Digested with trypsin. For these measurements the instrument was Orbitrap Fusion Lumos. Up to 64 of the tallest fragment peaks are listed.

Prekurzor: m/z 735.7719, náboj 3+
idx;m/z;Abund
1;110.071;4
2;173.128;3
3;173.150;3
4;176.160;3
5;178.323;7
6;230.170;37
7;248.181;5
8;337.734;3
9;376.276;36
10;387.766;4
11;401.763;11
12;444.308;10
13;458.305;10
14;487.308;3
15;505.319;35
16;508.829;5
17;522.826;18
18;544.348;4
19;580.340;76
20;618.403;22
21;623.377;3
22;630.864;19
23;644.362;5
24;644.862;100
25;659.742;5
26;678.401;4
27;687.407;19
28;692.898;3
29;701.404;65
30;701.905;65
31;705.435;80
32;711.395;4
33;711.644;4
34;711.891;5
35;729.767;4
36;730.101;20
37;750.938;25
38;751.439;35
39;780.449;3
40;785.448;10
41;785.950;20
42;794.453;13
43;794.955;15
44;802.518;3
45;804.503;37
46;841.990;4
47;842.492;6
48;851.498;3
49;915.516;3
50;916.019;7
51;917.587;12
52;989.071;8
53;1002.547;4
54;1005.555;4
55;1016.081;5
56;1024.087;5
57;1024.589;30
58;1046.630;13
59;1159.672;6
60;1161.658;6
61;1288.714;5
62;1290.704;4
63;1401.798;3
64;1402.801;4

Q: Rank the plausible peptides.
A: [TMT6plex]-SK[TMT6plex]QLEDELVSLQ[Deamidated]K[TMT6plex] (prob. 99%)

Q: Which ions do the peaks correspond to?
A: 230.170 is intact tag, 337.734 is b2++, 376.276 is y1, 401.763 is b3++, 458.305 is b4++, 487.308 is y2-H2O, 505.319 is y2, 522.826 is b5++, 580.340 is b6++, 618.403 is y3, 644.862 is b7++, 701.404 is b8++, 701.905 is b8++ 13C, 705.435 is y4, 729.767 is parent-H2O+++, 730.101 is parent-NH3+++, 750.938 is b9++, 751.439 is b9++ 13C, 785.448 is b10-H2O++, 794.453 is b10++, 794.955 is b10++ 13C, 802.518 is b3, 804.503 is y5, 841.990 is b11-H2O++, 842.492 is b11-H2O++ 13C, 915.516 is b12++, 917.587 is y6, 1046.630 is y7, 1159.672 is b6, 1161.658 is y8, 1288.714 is b7, 1290.704 is y9, 1401.798 is b8, 1402.801 is b8 13C

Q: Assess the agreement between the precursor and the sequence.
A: m/z (calc) = 735.7697; error = +3.0 ppm.

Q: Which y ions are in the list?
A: y1, y2, y3, y4, y5, y6, y7, y8 and y9.